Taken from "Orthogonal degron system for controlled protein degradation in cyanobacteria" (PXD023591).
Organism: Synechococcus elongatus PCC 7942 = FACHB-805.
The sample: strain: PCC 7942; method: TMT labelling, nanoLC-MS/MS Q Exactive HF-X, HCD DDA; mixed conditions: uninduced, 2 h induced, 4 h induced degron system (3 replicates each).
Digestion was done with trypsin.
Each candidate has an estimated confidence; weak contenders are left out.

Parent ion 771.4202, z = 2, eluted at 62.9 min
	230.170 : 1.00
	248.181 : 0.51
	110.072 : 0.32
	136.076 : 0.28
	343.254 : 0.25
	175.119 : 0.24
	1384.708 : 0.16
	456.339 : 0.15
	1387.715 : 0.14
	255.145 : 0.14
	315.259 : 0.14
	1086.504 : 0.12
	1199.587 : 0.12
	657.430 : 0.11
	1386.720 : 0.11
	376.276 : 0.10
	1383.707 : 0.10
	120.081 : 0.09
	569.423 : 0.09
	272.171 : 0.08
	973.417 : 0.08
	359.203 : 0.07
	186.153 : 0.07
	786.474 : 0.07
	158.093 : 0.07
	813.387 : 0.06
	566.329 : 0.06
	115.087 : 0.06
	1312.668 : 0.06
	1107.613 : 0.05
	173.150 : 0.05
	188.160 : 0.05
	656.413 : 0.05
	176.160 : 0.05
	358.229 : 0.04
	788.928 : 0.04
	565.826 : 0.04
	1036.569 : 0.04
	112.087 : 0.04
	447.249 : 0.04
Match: [TMT6plex]-LIIC[Carbamidomethyl]GYSAYPR
Match probability: 99%
Mods: a TMT 6/10/11-plex tag on the N-terminus and carbamidomethylation on C4
Monoisotopic mass: 1540.8275 Da
Bonds covered: 9 of 10
Protein match: Serine hydroxymethyltransferase (glyA, Q31RK5)
Location: 171-181
Protein's organism: Synechococcus elongatus
Stretches of unproven order: Y6-S7
Annotation: immonium R-NH3 (112.087) | immonium Y (136.076) | y1-NH3 (158.093) | y1 (175.119) | tag ion (230.170) | y2-NH3 (255.145) | y2 (272.171) | a1 (315.259) | b1 (343.254) | b2 (456.339) | b3 (569.423) | b5 (786.474) | y7 (813.387) | y8 (973.417) | b7 (1036.569) | y9 (1086.504) | b8 (1107.613) | y10 (1199.587)